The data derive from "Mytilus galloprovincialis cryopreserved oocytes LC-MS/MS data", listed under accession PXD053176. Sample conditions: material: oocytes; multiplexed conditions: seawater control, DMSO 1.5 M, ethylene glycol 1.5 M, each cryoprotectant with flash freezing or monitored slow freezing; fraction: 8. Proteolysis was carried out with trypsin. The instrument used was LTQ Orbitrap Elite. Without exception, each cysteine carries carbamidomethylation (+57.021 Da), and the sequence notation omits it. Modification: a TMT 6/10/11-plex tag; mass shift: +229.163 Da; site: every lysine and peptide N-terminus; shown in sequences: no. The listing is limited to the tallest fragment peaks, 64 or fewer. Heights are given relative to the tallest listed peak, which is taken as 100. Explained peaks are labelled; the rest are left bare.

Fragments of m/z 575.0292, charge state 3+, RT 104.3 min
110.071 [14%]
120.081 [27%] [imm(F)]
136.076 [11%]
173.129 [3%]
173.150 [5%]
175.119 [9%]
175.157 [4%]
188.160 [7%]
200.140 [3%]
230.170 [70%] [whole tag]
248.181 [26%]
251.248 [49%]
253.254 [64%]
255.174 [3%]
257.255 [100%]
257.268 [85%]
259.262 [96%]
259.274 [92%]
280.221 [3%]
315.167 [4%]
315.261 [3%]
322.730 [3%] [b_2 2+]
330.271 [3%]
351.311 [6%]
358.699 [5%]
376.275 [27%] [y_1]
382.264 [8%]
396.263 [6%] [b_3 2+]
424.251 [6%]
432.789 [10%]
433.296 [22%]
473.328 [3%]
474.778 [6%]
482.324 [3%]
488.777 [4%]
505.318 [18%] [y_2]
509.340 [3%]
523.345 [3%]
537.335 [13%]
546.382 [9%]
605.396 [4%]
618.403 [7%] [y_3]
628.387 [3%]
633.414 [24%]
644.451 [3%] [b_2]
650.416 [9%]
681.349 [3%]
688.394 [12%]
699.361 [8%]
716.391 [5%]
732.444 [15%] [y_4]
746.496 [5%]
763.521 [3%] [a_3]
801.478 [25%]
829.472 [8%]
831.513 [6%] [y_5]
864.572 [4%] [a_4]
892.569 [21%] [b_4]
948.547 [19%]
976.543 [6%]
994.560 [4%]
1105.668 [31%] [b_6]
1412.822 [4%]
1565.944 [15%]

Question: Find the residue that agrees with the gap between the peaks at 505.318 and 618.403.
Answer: With a residue mass of 113.084, leucine or isoleucine (L/I) matches the gap of 113.085.

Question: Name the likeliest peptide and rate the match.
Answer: KGFTVNIEK (prob. 99%)
Probably co-isolated: RENSLFISLGK (3+), giving 433.296 y_2, 546.382 y_3, 633.414 y_4, 716.391 b_4, 746.496 y_5, 829.472 b_5, 976.543 b_6